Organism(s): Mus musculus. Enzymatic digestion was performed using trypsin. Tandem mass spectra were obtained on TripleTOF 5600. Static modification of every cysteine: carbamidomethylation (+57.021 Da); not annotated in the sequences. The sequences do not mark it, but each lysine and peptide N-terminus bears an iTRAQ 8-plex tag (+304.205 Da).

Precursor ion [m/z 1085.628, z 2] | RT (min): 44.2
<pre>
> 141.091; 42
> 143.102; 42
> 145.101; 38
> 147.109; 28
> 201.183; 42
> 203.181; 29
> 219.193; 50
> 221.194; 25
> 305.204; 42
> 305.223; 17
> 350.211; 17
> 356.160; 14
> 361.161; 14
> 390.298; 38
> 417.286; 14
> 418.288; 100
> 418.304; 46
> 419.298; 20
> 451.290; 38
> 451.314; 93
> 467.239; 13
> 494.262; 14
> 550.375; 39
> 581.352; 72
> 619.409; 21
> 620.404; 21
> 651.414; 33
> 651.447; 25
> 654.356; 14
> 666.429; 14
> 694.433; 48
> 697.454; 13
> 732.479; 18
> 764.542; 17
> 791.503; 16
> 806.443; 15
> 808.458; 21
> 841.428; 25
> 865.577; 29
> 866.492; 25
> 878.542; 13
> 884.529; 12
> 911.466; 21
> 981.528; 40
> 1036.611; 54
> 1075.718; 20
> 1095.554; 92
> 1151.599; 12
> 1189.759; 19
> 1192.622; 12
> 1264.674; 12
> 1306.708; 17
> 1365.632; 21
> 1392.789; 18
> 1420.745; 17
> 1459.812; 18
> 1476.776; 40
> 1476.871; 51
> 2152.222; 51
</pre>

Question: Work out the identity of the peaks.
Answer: y1+ +K = 451.31, y3+ +TV = 651.45, y5+ +TL = 865.58, y7+ +PL = 1075.72, y8+ +N = 1189.76, b1+ +I = 418.30, b2+ +Y = 581.35, b3+ +I = 694.43, b5+ +GD = 866.49, b6+ +D = 981.53, b7+ +N = 1095.55, b8+ +P = 1192.62, y11-NH3+ = 1459.81, a1+ = 390.30

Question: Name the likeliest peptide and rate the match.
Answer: IYIGDDNPLTLTVK [0.99]

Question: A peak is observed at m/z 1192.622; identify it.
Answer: The peak at m/z 1192.622 is the ion b8+, which here means the first 8 residues (IYIGDDNP), charge 1+.

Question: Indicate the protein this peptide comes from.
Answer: Integrin alpha-V (Itgav, P43406), residues 647 to 660.

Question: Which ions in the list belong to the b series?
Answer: b1, b2, b3, b5, b6, b7 and b8.

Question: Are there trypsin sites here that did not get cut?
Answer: It has none.